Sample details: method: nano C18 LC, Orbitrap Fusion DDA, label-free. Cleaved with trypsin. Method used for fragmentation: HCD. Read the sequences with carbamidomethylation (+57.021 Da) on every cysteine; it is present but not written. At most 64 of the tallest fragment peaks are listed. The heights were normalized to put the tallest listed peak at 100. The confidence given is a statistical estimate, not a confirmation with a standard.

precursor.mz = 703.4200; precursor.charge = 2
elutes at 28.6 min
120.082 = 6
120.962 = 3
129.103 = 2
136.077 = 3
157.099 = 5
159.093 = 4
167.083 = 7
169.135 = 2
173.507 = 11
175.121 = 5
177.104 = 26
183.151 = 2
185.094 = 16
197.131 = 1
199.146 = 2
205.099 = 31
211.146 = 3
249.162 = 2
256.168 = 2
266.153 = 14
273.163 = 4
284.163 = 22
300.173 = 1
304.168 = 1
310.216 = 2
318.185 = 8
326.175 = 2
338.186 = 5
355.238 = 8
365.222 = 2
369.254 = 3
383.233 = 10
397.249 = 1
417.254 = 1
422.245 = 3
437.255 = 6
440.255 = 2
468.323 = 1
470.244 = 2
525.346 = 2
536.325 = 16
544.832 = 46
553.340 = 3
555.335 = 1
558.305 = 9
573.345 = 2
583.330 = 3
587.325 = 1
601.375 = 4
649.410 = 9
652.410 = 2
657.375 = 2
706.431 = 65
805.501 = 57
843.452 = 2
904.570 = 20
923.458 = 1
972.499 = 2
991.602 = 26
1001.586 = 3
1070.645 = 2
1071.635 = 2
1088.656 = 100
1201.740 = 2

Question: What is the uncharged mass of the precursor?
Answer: M = (m/z − 1.00728) × 2 = 1404.825 Da.

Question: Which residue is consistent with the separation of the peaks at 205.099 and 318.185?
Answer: The spacing comes out at 113.086. That corresponds to leucine or isoleucine (L/I), residue mass 113.084.

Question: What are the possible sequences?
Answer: GFLPSVVGIVVYR
Est. probability: 99%

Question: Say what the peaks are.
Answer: Imm-F 120.082, VG-CO internal 129.103, Imm-Y 136.077, VG internal 157.099, PS-H2O internal 167.083, y1 175.121, a2 177.104, LP-CO internal 183.151, PS internal 185.094, VV internal 199.146, b2 205.099, LP internal 211.146, VVG internal 256.168, PSV-H2O internal 266.153, PSV internal 284.163, b3-H2O 300.173, b3 318.185, y2 338.186, VVGI internal 369.254, PSVV internal 383.233, LPSV internal 397.249, y3 437.255, PSVVG internal 440.255, y4 536.325, y10++ 544.832, PSVVGI internal 553.340, b6-H2O 583.330, y11++ 601.375, y5 649.410, y6 706.431, y7 805.501, y8 904.570, y9 991.602, y10-H2O 1070.645, y10-NH3 1071.635, y10 1088.656, y11 1201.740

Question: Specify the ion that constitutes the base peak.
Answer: At m/z 1088.656 the ion is y10, which denotes the last 10 residues (PSVVGIVVYR), charge 1+.

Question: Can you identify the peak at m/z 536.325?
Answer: m/z 536.325 is due to y4, that is, the last 4 residues (VVYR), charge 1+.

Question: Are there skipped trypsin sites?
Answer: Count: 0.